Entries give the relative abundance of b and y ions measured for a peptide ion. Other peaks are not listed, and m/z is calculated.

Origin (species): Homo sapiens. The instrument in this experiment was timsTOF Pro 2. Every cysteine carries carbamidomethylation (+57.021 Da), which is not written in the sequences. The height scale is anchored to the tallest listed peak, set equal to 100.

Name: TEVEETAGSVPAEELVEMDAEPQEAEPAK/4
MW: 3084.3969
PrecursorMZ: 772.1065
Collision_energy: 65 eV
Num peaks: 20
231.098 56 b(2)
315.203 65 y(3)
330.166 76 b(3)
435.222 90 y(8)++
459.209 28 b(4)
515.282 54 y(5)
588.251 55 b(5)
644.325 54 y(6)
689.299 38 b(6)
760.336 38 b(7)
772.384 44 y(7)
817.357 29 b(8)
869.436 100 y(8)
998.479 8 y(9)
1069.516 61 y(10)
1100.511 34 b(11)
1315.583 23 y(12)
1378.626 8 y(26)++
1444.626 15 y(13)
1543.694 16 y(14)

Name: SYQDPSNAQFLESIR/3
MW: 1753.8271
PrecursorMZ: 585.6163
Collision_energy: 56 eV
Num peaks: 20
175.119 37 y(1)
288.203 32 y(2)
309.184 22 y(5)++
375.235 37 y(3)
482.267 29 y(8)++
494.188 26 b(4)
504.278 32 y(4)
591.241 40 b(5)
617.362 100 y(5)
631.330 10 y(11)++
678.273 34 b(6)
764.430 91 y(6)
792.316 17 b(7)
863.353 11 b(8)
892.489 20 y(7)
963.526 19 y(8)
991.412 10 b(9)
1077.569 25 y(9)
1164.601 28 y(10)
1261.654 33 y(11)

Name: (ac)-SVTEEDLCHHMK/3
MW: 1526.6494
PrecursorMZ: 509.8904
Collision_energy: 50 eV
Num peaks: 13
229.118 37 b(2)
278.153 37 y(2)
413.197 41 y(6)++
415.212 100 y(3)
552.271 50 y(4)
599.753 91 y(9)++
650.276 42 y(10)++
712.302 94 y(5)
816.362 59 b(7)
825.386 46 y(6)
940.413 41 y(7)
1069.455 43 y(8)
1198.498 20 y(9)

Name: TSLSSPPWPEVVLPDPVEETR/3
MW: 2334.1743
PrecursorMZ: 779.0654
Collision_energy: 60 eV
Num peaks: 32
189.087 15 b(2)
276.167 15 y(2)
302.171 14 b(3)
365.690 17 y(6)++
389.203 11 b(4)
405.209 18 y(3)
423.204 26 y(7)++
471.730 15 y(8)++
476.235 17 b(5)
528.272 14 y(9)++
534.252 12 y(4)
573.288 10 b(6)
633.320 18 y(5)
670.341 14 b(7)
730.373 100 y(6)
740.388 12 y(13)++
845.400 13 y(7)
856.420 21 b(8)
930.481 18 y(16)++
942.453 78 y(8)
953.473 16 b(9)
1055.537 13 y(9)
1082.515 14 b(10)
1117.571 10 y(20)++
1154.605 2 y(10)
1181.584 10 b(11)
1253.674 5 y(11)
1280.652 9 b(12)
1382.716 5 y(12)
1479.769 8 y(13)
1665.848 6 y(14)
1762.901 9 y(15)

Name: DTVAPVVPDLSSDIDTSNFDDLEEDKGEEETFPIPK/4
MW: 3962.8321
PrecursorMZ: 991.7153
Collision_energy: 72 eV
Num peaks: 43
217.082 57 b(2)
244.166 41 y(2)
316.150 68 b(3)
357.250 27 y(3)
387.187 100 b(4)
454.302 44 y(4)
484.240 34 b(5)
583.309 27 b(6)
601.371 23 y(5)
637.835 28 y(11)++
682.377 38 b(7)
702.419 38 y(6)
759.870 32 y(13)++
824.391 21 y(14)++
831.461 11 y(7)
880.933 19 y(15)++
894.457 31 b(9)
938.447 20 y(16)++
960.504 22 y(8)
995.960 47 y(17)++
1007.541 20 b(10)
1069.494 28 y(18)++
1094.573 10 b(11)
1126.516 23 y(19)++
1146.568 24 y(10)
1170.032 24 y(20)++
1220.556 15 y(21)++
1274.663 10 y(11)
1278.069 28 y(22)++
1296.632 15 b(13)
1334.611 27 y(23)++
1389.690 19 y(12)
1392.125 41 y(24)++
1435.641 21 y(25)++
1479.156 14 y(26)++
1518.732 17 y(13)
1524.743 32 b(15)
1641.738 27 y(29)++
1647.775 17 y(14)
1760.859 4 y(15)
1875.886 21 y(16)
1973.934 9 b(19)
1990.913 10 y(17)

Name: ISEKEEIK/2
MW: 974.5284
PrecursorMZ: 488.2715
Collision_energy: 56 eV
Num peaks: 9
260.197 56 y(2)
330.166 17 b(3)
389.239 66 y(3)
458.261 28 b(4)
518.282 39 y(4)
587.304 28 b(5)
646.377 100 y(5)
716.346 32 b(6)
829.430 26 b(7)

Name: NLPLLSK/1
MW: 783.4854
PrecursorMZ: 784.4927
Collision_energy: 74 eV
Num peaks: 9
228.134 64 b(2)
234.145 52 y(2)
325.187 77 b(3)
347.229 59 y(3)
438.271 10 b(4)
460.313 77 y(4)
551.355 60 b(5)
557.366 100 y(5)
638.387 21 b(6)

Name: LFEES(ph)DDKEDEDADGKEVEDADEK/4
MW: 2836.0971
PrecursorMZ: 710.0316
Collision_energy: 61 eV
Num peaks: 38
261.160 33 b(2)
276.155 83 y(2)
390.202 19 b(3)
391.182 47 y(3)
462.219 29 y(4)
531.751 46 y(9)++
560.262 44 y(10)++
577.246 55 y(5)
587.221 28 b(9)++
617.775 91 y(11)++
653.294 35 y(12)++
686.243 15 b(5)
706.289 100 y(6)
710.807 44 y(13)++
775.329 42 y(14)++
801.270 32 b(6)
805.357 69 y(7)
832.842 33 y(15)++
897.363 17 y(16)++
916.297 41 b(7)
934.400 92 y(8)
961.411 32 y(17)++
1018.924 25 y(18)++
1044.392 38 b(8)
1062.495 19 y(9)
1119.516 60 y(10)
1188.450 11 b(20)++
1224.458 28 y(21)++
1234.543 25 y(11)
1281.482 14 b(22)++
1288.462 37 b(10)
1305.580 5 y(12)
1362.514 12 y(23)++
1417.504 16 b(11)
1420.607 5 y(13)
1664.677 12 y(15)
1718.595 25 b(14)
1793.720 11 y(16)

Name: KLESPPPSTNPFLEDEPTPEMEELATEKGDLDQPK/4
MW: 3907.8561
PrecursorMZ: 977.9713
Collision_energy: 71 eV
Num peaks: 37
242.186 69 b(2)
244.166 69 y(2)
371.229 58 b(3)
372.224 39 y(3)
458.261 49 b(4)
469.253 36 b(9)++
487.251 57 y(4)
526.275 71 b(10)++
555.314 53 b(5)
565.788 100 y(10)++
574.801 56 b(11)++
600.335 24 y(5)
652.366 25 b(6)
704.877 58 b(13)++
749.419 30 b(7)
772.384 52 y(7)
836.451 19 b(8)
900.479 61 y(8)
916.933 58 y(16)++
937.499 29 b(9)
965.459 89 y(17)++
1015.983 59 y(18)++
1029.521 39 y(9)
1051.542 38 b(10)
1064.509 28 y(19)++
1130.569 50 y(10)
1186.544 54 y(21)++
1201.606 9 y(11)
1251.065 44 y(22)++
1295.663 18 b(12)
1314.690 18 y(12)
1408.747 15 b(13)
1443.733 21 y(13)
1652.817 51 b(15)
1703.816 20 y(15)
1781.859 21 b(16)
1929.911 73 y(17)

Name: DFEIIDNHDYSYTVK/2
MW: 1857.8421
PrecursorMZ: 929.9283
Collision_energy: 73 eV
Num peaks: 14
263.103 100 b(2)
392.145 43 b(3)
505.229 46 b(4)
510.292 60 y(4)
597.324 33 y(5)
733.340 40 b(6)
760.388 39 y(6)
875.415 26 y(7)
1012.473 77 y(8)
1099.469 28 b(9)
1126.516 55 y(9)
1241.543 9 y(10)
1354.627 22 y(11)
1467.711 20 y(12)

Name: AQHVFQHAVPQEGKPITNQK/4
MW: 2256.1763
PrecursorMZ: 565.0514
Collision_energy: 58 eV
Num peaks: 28
195.111 8 y(3)++
200.103 25 b(2)
275.171 17 y(2)
292.153 19 b(5)++
337.162 100 b(3)
356.182 20 b(6)++
389.214 16 y(3)
424.712 46 b(7)++
436.230 50 b(4)
443.261 13 y(8)++
460.230 28 b(8)++
490.262 33 y(4)
509.764 16 b(9)++
558.291 10 b(10)++
571.812 13 y(10)++
583.299 39 b(5)
603.346 30 y(5)
622.320 21 b(11)++
700.399 39 y(6)
705.391 19 y(13)++
711.357 84 b(6)
828.494 14 y(7)
848.416 14 b(7)
885.515 11 y(8)
919.453 20 b(8)
1014.558 7 y(9)
1018.522 31 b(9)
1142.616 16 y(10)